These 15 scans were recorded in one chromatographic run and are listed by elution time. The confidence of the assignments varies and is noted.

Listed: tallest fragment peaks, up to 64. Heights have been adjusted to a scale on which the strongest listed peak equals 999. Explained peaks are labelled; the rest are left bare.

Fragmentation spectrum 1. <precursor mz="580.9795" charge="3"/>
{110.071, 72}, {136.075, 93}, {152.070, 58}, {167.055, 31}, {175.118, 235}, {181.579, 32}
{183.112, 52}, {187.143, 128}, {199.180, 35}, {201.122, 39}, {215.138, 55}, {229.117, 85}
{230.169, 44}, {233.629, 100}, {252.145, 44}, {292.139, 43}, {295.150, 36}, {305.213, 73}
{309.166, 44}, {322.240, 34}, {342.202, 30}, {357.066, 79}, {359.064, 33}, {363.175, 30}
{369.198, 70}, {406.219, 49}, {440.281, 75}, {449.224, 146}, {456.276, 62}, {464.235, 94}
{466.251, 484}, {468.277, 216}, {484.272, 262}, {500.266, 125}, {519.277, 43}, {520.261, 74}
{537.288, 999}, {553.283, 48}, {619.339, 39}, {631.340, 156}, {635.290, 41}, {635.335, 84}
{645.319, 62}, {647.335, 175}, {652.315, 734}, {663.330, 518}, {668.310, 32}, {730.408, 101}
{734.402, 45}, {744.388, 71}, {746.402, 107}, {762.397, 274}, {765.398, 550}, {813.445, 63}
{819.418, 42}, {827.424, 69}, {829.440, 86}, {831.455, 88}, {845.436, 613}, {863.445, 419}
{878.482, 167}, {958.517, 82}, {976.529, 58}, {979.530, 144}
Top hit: unknown

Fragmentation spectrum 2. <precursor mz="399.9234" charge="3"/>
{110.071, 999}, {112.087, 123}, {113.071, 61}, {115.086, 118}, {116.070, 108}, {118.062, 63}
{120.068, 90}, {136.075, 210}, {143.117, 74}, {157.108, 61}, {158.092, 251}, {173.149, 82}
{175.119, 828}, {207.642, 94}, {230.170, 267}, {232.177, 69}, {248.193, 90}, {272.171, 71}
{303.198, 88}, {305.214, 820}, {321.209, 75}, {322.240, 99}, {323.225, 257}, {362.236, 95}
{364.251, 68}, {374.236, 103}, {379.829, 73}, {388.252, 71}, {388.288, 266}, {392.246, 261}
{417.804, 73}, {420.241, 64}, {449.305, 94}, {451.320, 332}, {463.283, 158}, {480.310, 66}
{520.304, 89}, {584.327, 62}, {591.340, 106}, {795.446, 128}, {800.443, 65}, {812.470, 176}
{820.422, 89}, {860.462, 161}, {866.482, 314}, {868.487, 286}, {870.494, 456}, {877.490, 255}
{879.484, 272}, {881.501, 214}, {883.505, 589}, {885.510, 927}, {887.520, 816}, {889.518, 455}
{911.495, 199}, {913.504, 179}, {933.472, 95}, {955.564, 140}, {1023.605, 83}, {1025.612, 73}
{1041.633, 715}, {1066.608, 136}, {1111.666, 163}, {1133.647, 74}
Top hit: no peptide assigned

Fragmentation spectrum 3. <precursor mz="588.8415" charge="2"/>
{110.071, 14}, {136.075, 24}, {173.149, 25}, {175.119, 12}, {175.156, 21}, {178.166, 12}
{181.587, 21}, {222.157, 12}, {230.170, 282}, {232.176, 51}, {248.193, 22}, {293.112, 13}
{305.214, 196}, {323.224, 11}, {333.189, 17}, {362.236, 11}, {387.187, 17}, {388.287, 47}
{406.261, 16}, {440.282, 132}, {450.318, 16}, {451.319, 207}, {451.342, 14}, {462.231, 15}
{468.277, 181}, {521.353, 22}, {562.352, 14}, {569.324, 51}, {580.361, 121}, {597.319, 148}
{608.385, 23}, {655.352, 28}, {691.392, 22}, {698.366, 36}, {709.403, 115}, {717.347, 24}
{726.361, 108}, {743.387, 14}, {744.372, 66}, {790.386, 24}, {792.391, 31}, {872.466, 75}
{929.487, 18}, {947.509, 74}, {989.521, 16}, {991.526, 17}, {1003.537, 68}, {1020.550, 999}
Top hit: not identified

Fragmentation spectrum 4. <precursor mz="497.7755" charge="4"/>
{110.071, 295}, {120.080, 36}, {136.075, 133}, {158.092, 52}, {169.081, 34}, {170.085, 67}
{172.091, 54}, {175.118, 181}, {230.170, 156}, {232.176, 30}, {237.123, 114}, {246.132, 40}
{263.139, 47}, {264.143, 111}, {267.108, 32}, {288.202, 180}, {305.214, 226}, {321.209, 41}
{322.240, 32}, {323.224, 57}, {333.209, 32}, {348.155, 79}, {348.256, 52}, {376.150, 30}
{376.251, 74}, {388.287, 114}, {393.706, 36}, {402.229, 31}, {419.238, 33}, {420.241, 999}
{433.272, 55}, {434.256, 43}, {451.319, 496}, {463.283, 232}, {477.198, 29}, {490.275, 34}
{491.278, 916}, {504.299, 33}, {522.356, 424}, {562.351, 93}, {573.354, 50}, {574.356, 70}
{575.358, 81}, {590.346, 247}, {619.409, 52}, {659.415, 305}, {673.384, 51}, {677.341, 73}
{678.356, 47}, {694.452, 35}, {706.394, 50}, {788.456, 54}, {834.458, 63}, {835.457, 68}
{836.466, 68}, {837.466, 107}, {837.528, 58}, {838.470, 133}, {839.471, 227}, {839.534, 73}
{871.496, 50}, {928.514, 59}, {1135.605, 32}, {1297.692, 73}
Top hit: none found

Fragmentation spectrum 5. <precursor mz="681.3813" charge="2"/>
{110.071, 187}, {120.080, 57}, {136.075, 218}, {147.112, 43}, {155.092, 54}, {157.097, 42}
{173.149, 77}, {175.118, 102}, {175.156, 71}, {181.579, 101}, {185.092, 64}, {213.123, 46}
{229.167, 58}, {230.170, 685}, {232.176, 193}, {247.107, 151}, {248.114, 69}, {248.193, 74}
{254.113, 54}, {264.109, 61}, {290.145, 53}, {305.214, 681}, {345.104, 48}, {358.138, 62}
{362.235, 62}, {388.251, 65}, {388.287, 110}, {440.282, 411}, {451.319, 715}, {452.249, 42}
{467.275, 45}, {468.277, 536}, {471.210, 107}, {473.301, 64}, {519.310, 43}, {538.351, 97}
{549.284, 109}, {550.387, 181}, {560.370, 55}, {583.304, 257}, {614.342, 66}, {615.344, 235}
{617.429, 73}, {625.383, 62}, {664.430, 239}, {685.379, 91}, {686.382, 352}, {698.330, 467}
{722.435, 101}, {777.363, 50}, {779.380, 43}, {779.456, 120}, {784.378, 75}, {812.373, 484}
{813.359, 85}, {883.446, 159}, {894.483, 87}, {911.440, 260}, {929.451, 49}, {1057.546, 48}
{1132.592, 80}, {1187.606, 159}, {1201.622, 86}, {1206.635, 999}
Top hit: unknown

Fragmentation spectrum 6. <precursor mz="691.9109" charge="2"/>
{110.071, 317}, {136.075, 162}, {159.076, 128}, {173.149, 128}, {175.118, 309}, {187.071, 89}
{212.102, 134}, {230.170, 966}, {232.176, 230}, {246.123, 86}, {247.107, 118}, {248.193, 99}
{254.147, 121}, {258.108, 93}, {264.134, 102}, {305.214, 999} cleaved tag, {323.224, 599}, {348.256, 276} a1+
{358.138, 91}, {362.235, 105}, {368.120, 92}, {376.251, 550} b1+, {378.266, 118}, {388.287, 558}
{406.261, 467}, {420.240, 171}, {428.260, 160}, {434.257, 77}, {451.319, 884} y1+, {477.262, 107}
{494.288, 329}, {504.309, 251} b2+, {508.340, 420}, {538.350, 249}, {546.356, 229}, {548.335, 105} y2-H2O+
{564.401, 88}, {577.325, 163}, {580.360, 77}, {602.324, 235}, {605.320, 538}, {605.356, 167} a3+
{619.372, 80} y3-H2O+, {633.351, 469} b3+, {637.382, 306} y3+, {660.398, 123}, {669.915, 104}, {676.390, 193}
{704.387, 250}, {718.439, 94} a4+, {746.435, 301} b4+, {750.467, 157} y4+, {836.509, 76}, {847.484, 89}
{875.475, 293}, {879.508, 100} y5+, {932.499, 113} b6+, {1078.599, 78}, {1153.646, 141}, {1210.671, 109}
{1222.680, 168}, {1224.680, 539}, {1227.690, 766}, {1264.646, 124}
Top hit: (tmtpro)-AQEIADK(tmtpro)
Certainty: 60%
Other possibilities: none of these [40%]

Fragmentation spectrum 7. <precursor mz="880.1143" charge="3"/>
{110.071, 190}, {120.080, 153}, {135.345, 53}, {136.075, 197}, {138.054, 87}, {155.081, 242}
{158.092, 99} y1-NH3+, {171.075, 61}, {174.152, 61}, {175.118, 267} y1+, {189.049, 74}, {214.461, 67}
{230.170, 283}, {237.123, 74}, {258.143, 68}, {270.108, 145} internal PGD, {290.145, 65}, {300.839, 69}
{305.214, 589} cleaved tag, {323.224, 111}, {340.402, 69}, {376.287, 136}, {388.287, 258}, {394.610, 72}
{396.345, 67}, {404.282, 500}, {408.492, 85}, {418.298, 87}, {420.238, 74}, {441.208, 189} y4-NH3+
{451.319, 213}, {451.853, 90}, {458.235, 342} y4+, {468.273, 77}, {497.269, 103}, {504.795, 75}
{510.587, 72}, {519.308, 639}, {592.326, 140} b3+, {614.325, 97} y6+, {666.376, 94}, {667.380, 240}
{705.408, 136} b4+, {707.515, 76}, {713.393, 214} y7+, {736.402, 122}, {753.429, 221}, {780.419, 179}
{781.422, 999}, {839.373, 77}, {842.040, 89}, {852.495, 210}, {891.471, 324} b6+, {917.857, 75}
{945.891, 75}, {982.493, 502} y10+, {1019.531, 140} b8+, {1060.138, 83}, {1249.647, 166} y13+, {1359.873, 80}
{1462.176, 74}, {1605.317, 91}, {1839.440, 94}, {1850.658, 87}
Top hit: (tmtpro)-TGELGEAGPSGEPGIPGDVGVPGER
Certainty: 90%
Other possibilities: -
Precursor error: +0.1 ppm
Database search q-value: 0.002
Species: Mus musculus
Order not fixed by the main ion series: T1-E3, G5-E6, A7-G8, P9-E12, P13-I15, P16-D18, G20-V21, P22-E24

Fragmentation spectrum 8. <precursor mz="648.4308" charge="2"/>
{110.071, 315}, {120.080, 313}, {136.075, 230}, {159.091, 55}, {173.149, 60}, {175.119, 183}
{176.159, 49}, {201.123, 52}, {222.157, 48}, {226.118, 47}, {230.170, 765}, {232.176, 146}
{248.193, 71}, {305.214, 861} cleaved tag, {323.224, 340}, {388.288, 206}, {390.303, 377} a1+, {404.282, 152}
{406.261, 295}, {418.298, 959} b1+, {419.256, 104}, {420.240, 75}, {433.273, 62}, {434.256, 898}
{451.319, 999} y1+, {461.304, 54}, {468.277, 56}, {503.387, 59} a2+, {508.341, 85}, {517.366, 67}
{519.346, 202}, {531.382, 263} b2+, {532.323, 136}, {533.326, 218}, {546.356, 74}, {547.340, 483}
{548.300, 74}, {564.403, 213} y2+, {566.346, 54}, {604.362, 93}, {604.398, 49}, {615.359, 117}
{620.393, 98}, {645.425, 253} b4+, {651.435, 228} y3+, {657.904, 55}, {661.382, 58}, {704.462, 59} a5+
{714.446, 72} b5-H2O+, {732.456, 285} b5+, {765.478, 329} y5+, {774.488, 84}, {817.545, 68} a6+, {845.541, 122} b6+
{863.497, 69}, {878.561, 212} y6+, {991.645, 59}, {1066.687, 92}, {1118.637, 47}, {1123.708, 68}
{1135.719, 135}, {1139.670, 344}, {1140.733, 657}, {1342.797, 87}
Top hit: (tmtpro)-LIGGSIK(tmtpro)
Certainty: 50%
Other possibilities: none of these [50%]

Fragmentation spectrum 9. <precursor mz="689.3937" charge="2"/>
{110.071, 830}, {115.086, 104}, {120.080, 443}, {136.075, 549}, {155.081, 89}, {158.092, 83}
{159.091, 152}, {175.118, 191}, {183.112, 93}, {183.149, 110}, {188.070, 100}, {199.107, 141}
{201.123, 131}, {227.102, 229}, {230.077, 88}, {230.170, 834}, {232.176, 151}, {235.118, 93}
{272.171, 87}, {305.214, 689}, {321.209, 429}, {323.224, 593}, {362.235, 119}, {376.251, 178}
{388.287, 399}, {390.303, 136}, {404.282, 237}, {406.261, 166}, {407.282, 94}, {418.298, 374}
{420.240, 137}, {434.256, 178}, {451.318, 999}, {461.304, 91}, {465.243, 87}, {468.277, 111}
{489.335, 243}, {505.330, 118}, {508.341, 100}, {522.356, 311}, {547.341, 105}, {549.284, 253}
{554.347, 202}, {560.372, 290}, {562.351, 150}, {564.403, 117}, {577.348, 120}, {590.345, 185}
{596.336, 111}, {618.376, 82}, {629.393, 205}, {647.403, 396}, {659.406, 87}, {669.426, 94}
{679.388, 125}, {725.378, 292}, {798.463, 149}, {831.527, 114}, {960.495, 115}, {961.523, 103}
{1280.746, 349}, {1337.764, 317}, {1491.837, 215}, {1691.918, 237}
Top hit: unknown

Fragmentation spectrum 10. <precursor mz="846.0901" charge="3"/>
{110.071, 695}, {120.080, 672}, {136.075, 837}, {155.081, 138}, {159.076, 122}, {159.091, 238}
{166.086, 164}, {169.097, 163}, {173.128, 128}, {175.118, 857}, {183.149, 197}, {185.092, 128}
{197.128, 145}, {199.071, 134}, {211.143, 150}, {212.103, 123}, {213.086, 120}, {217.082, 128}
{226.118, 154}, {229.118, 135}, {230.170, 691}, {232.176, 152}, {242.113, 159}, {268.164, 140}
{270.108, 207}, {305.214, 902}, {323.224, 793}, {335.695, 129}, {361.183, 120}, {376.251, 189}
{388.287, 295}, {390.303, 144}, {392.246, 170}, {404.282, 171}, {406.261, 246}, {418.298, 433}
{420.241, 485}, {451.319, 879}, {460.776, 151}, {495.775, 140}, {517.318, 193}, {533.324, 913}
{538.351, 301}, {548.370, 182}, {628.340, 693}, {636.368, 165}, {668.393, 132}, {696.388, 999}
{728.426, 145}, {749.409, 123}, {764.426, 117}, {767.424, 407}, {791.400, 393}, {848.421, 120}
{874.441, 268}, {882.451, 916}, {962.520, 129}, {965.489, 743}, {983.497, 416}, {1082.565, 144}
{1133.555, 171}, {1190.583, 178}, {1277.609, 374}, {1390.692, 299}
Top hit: none found

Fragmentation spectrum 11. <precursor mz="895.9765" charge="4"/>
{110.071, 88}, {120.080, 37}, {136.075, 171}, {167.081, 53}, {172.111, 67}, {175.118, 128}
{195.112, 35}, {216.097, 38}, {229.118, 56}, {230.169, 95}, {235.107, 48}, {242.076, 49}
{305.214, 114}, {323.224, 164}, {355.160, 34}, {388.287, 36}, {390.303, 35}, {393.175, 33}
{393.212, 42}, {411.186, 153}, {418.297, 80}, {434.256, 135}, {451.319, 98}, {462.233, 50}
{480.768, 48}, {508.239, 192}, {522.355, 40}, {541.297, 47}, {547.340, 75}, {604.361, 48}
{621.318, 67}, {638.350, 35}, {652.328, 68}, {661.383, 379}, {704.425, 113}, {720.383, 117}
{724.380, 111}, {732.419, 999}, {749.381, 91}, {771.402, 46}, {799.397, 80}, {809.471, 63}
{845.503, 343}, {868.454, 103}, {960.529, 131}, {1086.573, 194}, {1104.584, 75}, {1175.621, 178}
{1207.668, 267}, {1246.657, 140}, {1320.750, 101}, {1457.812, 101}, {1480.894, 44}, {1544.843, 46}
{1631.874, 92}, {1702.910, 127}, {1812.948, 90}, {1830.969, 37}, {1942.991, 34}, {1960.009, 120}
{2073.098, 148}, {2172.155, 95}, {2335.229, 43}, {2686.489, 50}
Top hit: not identified

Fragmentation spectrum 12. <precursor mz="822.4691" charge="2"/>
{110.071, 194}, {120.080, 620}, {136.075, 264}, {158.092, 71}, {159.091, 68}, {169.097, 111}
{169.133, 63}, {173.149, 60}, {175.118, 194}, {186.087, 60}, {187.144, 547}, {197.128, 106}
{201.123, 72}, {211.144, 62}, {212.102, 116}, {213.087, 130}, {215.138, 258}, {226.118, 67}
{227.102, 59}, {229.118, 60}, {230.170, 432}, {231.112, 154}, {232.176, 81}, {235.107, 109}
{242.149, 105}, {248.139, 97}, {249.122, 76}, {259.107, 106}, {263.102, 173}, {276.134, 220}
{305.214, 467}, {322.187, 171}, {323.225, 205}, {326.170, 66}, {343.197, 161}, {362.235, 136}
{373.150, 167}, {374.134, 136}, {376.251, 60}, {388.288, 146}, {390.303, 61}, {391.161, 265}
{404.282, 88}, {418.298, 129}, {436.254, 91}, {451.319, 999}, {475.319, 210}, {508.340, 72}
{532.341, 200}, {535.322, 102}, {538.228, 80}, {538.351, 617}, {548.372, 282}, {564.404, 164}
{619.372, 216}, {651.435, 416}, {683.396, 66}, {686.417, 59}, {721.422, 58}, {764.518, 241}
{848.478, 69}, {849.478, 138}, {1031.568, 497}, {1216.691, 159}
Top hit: unidentified

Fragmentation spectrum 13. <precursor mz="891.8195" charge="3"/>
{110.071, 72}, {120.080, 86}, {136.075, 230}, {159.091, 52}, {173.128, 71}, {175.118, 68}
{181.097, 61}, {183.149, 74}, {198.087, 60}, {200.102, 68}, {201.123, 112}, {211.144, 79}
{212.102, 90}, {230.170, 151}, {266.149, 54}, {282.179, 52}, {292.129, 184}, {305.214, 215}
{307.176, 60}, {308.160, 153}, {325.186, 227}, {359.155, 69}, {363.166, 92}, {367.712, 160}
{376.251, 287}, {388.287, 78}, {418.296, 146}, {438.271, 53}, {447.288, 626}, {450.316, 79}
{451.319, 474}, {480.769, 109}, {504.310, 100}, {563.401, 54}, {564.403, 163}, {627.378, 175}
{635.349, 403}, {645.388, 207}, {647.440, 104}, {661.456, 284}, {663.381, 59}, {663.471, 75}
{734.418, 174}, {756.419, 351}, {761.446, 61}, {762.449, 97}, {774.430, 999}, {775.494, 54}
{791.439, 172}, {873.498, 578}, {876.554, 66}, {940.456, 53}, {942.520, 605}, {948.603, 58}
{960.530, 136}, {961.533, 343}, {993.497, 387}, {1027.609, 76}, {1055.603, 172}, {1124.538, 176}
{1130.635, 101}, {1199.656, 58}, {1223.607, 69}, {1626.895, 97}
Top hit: not identified

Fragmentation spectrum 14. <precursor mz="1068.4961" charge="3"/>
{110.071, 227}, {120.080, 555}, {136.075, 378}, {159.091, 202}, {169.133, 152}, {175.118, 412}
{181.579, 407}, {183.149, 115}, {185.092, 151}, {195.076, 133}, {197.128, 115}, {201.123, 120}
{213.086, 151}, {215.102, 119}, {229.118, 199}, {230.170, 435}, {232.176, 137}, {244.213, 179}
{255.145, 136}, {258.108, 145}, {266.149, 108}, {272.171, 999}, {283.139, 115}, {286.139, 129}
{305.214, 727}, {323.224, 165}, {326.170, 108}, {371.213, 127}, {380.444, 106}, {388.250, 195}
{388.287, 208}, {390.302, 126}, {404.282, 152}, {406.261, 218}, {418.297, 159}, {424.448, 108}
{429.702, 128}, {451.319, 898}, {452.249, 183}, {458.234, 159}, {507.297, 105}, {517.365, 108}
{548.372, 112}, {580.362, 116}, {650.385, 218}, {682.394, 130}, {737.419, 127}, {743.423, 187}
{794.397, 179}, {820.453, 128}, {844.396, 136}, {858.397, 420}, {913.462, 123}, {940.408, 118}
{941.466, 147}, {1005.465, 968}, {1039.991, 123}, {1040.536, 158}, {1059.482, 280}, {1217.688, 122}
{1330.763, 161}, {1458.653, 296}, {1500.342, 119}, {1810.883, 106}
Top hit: unidentified

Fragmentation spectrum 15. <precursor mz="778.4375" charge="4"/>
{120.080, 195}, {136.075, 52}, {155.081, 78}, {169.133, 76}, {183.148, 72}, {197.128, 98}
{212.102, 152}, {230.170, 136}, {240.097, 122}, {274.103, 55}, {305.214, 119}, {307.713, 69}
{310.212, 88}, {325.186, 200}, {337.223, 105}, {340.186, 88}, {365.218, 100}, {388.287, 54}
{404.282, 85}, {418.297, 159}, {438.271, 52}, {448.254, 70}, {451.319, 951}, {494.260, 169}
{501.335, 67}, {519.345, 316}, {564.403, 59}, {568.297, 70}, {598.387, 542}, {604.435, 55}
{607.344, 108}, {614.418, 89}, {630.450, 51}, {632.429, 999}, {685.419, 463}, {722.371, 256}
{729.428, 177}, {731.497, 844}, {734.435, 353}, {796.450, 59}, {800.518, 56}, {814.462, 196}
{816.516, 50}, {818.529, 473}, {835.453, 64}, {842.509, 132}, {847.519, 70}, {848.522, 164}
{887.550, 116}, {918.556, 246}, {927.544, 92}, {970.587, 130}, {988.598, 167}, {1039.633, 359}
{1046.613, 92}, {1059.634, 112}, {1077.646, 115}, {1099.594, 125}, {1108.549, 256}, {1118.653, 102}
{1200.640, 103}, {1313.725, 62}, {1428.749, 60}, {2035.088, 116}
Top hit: no peptide assigned
Seems to contain ions of: (tmtpro)-VTTQLAQADSSQVPNLIPVLMFK(tmtpro) (4+), giving y1+ = 451.319, y2+ = 598.387, y3+ = 729.428, b4+ = 734.435, y4+ = 842.509, b5+ = 847.519, b6+ = 918.556, b7+ = 1046.613

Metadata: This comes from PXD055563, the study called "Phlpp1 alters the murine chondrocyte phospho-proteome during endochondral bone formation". The biological material was derived from Mus musculus. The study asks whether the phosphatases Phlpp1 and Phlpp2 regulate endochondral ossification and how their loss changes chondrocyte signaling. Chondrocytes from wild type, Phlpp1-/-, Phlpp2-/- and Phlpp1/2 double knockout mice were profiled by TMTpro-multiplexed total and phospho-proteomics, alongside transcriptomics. Conditions of this sample: material: chondrocytes; extract: total protein (unenriched); fraction: 10. The proteins had been digested by trypsin. Mass spectrometer used: Orbitrap Fusion Lumos.